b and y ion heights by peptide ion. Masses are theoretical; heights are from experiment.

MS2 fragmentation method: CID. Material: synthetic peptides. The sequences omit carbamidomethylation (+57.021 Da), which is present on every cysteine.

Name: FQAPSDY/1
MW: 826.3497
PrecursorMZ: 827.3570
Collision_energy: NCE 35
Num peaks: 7
276.134 30 b2
297.108 20 y2
347.171 60 b3
384.140 20 y3
481.193 999 y4
552.230 539 y5
646.283 220 b6

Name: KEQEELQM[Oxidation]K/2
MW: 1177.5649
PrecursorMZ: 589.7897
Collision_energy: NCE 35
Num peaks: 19
258.145 50 b2
294.148 150 y2
386.203 200 b3
397.192 50 y6++
422.207 150 y3
443.219 300 b7++
461.221 200 y7++
515.246 400 b4
516.737 500 b8++
525.742 450 y8++
535.291 999 y4
644.289 200 b5
664.333 500 y5
757.373 150 b6
793.376 400 y6
885.431 200 b7
921.435 250 y7
1032.467 150 b8
1050.477 799 y8

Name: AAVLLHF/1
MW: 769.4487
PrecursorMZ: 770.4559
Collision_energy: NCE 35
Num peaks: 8
242.150 30 b3
303.145 400 y2
355.234 140 b4
416.229 140 y3
468.318 180 b5
529.313 110 y4
605.377 999 b6
628.382 40 y5

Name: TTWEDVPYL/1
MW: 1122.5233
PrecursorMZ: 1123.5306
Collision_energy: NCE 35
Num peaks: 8
392.218 60 y3
491.286 20 y4
518.225 30 b4
633.251 70 b5
732.320 999 b6
829.373 30 b7
921.435 40 y7
992.436 110 b8

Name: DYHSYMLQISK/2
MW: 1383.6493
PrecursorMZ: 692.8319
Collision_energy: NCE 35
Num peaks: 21
234.145 50 y2
347.229 70 y3
399.150 10 b6++
416.156 220 b3
475.287 70 y4
485.257 30 y8++
503.188 100 b4
519.721 10 b8++
553.787 999 y9++
588.372 100 y5
635.318 460 y10++
666.252 70 b5
719.412 160 y6
797.292 90 b6
882.475 300 y7
910.376 100 b7
969.507 739 y8
1038.435 140 b8
1106.566 60 y9
1151.519 130 b9
1238.551 50 b10

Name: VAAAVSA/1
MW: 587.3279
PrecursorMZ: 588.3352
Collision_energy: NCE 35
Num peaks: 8
242.150 50 b3
276.155 10 y3
313.187 330 b4
347.193 20 y4
412.255 999 b5
418.230 40 y5
489.267 20 y6
499.287 240 b6

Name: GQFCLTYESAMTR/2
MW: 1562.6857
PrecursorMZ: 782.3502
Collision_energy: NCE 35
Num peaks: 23
276.167 30 y2
333.156 60 b3
407.207 100 y3
478.244 100 y4
493.186 40 b4
565.276 310 y5
606.270 210 b5
616.276 80 y10++
689.810 949 y11++
694.319 310 y6
707.318 150 b6
753.839 30 y12++
857.382 509 y7
870.381 100 b7
958.430 999 y8
999.424 100 b8
1071.514 280 y9
1086.456 30 b9
1157.493 50 b10
1231.545 210 y10
1288.534 30 b11
1378.613 90 y11
1389.581 30 b12